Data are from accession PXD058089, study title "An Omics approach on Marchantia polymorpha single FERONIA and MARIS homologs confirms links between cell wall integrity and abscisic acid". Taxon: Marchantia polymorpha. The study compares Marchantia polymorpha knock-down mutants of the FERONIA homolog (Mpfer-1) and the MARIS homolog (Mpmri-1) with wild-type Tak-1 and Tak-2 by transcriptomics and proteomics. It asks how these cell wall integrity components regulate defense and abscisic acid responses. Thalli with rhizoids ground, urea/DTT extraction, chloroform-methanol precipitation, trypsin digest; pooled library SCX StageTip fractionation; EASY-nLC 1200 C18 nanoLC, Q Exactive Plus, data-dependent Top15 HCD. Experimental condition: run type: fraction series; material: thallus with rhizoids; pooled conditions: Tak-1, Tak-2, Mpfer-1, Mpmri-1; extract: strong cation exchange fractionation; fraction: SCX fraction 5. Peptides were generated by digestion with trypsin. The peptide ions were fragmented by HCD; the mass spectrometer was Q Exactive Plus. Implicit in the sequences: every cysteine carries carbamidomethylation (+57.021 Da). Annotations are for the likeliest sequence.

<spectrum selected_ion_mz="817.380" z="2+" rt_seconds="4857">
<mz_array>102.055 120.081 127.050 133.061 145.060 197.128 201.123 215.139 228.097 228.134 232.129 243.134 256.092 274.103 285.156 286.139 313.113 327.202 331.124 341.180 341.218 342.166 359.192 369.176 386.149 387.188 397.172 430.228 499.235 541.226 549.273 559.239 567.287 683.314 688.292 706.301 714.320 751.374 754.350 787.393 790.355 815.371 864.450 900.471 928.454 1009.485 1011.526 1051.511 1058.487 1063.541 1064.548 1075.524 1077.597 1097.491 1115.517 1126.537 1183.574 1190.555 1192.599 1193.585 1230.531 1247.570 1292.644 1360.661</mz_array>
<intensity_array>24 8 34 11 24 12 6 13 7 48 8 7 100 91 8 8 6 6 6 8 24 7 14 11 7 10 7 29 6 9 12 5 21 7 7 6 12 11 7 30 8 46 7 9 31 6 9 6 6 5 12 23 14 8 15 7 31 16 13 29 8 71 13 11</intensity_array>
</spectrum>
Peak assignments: y1 +N = 133.061, y2 +V = 232.129, y4 +PT = 430.228, y5 +H = 567.287, y6 +M[+15.9949] = 714.320, y7 +T = 815.371, y8 +L = 928.454, y9 +F = 1075.524, y10 +D = 1190.555, y11 +G = 1247.570, y12 +I = 1360.661, b2 +GS = 145.060, b3 +E = 274.103, b4 +I = 387.188, b6 +GD = 559.239, b7 +F = 706.301, y5-H2O = 549.273, y7-CH4SO = 751.374, y8-CH4SO = 864.450, y9-CH4SO = 1011.526, y9-NH3 = 1058.487, y11-CH4SO = 1183.574, b2-H2O = 127.050, b3-H2O = 256.092, b4-H2O = 369.176, b6-H2O = 541.226, b7-H2O = 688.292, a4 = 359.192, LT-H2O internal = 197.128, TV internal = 201.123, LT internal = 215.139, EI internal = 243.134, IGD internal = 286.139, TM[+15.9949]H internal = 386.149, LTM[+15.9949]H internal = 499.235, imm(E) = 102.055, imm(F) = 120.081
Candidate sequences:
1) GSEIGDFLTM[+15.9949]HPTVN, probability 99%
Formula: C70H108N18O25S; Calculated mass: 1632.7454 Da; Intensity explained: 70%; Stretches of unproven order: G1-S2, P12-T13